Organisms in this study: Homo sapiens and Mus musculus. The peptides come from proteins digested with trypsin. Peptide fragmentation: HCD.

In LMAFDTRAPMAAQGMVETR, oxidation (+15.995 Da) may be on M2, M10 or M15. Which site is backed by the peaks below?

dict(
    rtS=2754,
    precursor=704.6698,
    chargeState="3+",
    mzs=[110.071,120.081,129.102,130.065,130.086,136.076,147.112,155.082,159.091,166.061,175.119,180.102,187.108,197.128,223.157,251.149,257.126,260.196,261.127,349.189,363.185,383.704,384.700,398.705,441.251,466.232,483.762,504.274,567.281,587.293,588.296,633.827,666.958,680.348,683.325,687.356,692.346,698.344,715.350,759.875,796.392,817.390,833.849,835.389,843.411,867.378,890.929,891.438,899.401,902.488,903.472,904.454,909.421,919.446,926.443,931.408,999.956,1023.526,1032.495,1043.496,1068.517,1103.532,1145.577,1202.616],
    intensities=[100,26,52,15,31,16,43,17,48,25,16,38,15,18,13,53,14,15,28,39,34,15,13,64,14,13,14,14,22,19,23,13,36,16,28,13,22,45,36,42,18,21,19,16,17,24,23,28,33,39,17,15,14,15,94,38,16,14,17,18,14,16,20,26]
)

Looking at b2 at 261.127, y14²⁺ at 759.875 and y17²⁺ at 926.443, the match is with M2, not with M10. The evidence from y14²⁺ at 759.875, y8 at 891.438 and y17²⁺ at 926.443 fits M2 and not M15. Position of the modification: M2. Written out: LM[Oxidation]AFDTRAPMAAQGMVETR.

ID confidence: 0.99
Marked peaks: imm F at 120.081 | y1 at 175.119 | b2-CH4SO at 197.128 | b2 at 261.127 | y4 at 504.274 | y6 at 692.346 | y14²⁺ at 759.875 | y15²⁺ at 817.390 | y16²⁺ at 890.929 | y8 at 891.438 | y17²⁺ at 926.443 | y18²⁺ at 999.956